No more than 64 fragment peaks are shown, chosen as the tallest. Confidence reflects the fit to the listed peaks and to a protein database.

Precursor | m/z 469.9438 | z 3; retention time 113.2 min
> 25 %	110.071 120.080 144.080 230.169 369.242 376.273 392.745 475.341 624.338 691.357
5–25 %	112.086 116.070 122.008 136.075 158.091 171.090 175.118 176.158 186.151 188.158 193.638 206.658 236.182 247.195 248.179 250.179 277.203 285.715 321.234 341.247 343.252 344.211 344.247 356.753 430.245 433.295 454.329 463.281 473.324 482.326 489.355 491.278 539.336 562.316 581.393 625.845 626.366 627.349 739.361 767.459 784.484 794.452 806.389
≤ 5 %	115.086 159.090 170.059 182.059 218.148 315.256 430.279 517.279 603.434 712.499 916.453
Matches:
- [TMT6plex]-RLVADC[Methylthio]VK[TMT6plex] | 0.99
Modified residues: a TMT 6/10/11-plex tag on the N-terminus, methylthio (MMTS) blocking on C6 and a TMT 6/10/11-plex tag on K8 | Elemental formula: C55[13C]8H112N14[15N]2O15S2 | Precursor error: -3.4 ppm | Matched intensity: 46% | Bonds covered: 6 of 7 | Order not fixed by the main ion series: V3-A4
Ion assignments:
376.273,y1
475.341,y2
624.338,y3
739.361,y4
193.638,b1++
250.179,b2++
784.484,b5
392.745,b5++
482.326,b2-NH3
581.393,b3-NH3
767.459,b5-NH3
916.453,b6-NH3
112.086,Imm-R-NH3
230.169,tag ion

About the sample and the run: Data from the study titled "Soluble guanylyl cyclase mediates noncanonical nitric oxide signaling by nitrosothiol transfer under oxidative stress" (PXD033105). The study covers Mus musculus and Rattus norvegicus. Proteins were subjected to digestion with trypsin. MS used: Q Exactive HF.